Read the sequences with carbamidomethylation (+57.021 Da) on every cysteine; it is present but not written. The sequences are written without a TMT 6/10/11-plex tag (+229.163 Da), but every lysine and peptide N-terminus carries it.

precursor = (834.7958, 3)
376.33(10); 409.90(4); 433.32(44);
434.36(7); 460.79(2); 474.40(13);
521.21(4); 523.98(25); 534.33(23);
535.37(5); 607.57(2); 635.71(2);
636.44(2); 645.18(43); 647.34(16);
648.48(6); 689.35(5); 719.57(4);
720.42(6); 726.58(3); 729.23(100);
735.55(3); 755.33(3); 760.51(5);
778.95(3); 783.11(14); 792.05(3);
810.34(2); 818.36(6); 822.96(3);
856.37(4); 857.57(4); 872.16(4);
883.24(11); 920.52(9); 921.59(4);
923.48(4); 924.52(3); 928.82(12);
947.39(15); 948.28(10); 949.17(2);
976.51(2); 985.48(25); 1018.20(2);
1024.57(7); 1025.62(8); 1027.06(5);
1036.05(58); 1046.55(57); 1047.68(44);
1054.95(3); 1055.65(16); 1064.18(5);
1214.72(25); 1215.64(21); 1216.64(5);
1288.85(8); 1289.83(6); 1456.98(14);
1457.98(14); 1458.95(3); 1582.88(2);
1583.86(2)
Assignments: 376.33 y(1), 433.32 y(2), 534.33 y(3), 647.34 y(4), 760.51 y(5), 920.52 y(6), 460.79 y(6)^2, 1288.85 y(10), 645.18 y(10)^2, 1456.98 y(12), 729.23 y(12)^2, 521.21 b(3), 689.35 b(5), 818.36 b(6), 947.39 b(7), 474.40 b(7)^2, 1046.55 b(8), 523.98 b(8)^2, 1214.72 b(10), 735.55 b(13)^2, 1582.88 b(14), 792.05 b(14)^2, 872.16 b(15)^2, 928.82 b(16)^2, 985.48 b(17)^2, 1064.18 b(19)^2, 726.58 b(13)-18^2, 783.11 b(14)-18^2, 535.37 y(3) iso1, 648.48 y(4) iso1, 921.59 y(6) iso1, 948.28 b(7) iso1, 1047.68 b(8) iso1, 1215.64 b(10) iso1, 1289.83 y(10) iso1, 1457.98 y(12) iso1, 1583.86 b(14) iso1
Peptide matches:
1. GFSPAEEVPAPGTLCIITGK (99%)
Mods: only the fixed ones; Monoisotopic mass: 2501.3605 Da; Error: +2.0 ppm; Explained intensity: 77%; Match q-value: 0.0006; From protein: proline--tRNA ligase (PAPYR_8004, A0ABQ8UBN1); Protein positions: 539-558

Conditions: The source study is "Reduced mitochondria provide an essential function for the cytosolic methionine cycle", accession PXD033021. The sample under study is from Paratrimastix pyriformis. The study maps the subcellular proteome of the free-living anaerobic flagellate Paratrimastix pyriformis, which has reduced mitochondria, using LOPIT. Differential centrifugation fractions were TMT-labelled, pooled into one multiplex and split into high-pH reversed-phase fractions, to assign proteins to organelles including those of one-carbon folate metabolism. Sample details: material: cells; tmt channels: differential centrifugation subcellular fractions (LOPIT). Digest: trypsin. MS2 spectra: CID, acquired on Orbitrap Fusion. Fragment m/z values are accurate only to about 0.5.